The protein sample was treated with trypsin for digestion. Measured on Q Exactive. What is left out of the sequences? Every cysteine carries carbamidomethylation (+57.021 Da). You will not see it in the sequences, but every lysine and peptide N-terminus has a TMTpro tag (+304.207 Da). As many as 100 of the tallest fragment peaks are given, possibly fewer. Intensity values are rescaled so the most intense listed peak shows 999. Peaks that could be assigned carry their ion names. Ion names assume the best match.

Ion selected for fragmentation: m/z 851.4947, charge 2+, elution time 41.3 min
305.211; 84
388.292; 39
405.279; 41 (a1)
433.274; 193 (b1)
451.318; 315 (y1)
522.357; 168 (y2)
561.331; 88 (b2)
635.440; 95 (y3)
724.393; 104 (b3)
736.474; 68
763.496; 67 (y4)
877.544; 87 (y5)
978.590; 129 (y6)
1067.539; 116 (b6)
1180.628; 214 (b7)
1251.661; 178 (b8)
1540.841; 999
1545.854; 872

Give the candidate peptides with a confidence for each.
QQYTNQLAK
Confidence: 0.99

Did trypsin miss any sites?
No missed cleavages.

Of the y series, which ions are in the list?
y1, y2, y3, y4, y5 and y6.

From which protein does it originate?
Syntaxin-7 (STX7, O15400), residues 56 to 64.

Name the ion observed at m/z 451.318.
m/z 451.318, ion y1, the last residue (K), charge 1+.